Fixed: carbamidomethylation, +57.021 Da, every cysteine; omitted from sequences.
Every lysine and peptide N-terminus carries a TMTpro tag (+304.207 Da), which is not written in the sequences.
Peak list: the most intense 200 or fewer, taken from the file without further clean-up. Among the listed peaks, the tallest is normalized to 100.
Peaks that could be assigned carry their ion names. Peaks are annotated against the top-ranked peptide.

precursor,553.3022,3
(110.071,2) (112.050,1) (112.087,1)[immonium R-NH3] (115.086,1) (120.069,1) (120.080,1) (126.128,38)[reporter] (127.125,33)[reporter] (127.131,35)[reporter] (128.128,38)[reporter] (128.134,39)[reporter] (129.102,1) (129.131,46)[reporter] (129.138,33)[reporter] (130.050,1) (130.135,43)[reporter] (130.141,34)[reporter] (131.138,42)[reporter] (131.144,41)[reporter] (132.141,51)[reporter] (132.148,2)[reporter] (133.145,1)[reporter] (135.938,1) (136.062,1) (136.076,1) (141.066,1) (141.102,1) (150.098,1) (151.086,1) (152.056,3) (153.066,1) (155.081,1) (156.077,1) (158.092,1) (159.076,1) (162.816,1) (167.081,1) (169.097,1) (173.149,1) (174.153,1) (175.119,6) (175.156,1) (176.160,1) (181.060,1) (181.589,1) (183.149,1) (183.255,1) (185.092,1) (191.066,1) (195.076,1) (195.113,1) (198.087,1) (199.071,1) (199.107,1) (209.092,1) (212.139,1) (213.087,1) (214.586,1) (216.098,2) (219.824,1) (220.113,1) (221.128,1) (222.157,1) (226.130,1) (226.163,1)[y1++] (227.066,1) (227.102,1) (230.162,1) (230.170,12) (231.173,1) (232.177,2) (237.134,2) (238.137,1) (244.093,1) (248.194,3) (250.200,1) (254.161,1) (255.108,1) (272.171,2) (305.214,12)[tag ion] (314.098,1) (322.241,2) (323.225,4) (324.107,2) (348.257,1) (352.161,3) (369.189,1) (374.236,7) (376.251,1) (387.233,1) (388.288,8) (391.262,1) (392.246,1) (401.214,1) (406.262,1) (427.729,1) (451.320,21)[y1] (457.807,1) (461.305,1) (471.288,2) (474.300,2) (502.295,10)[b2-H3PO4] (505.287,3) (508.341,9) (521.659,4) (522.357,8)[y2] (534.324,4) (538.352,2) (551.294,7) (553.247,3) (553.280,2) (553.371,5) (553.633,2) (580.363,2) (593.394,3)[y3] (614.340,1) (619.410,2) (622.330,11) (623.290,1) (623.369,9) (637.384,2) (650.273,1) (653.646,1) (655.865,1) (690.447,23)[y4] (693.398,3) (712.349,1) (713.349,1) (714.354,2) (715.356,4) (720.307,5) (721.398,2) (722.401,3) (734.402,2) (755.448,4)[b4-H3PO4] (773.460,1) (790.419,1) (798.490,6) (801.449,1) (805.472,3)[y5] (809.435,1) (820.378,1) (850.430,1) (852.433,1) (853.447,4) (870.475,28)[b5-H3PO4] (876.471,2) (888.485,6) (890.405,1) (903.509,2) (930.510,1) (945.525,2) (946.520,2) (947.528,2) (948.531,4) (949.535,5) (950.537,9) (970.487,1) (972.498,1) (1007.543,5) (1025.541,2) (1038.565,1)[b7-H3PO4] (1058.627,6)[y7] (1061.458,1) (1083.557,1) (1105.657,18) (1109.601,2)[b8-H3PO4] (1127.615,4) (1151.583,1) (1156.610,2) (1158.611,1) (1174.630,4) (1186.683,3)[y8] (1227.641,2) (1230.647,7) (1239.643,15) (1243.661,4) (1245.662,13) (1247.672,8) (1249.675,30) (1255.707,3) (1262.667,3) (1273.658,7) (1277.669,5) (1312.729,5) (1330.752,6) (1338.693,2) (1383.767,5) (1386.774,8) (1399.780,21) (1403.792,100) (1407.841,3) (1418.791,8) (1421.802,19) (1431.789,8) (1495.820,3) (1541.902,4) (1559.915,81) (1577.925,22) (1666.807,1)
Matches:
1) S(ph)QPRDPAAK [near certain]
Modifications: phosphorylation on S1
Error: +0.1 ppm
Share of listed intensity explained: 46%
Bond coverage: 7 of 8
Protein match: DNA (cytosine-5)-methyltransferase 1 (Dnmt1, P13864)
Order not fixed by the main ion series: P3-R4

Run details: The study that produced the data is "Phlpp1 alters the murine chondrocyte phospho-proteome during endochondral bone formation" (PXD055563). The origin of the sample is Mus musculus. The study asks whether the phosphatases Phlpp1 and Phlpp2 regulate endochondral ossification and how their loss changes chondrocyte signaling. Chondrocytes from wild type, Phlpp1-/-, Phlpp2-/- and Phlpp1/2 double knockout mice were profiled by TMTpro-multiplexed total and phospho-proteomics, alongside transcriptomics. Sample details: material: chondrocytes; extract: phosphopeptide enriched (Fe-NTA); fraction: 05. Cleaved with trypsin. Spectra were acquired on Orbitrap Fusion Lumos.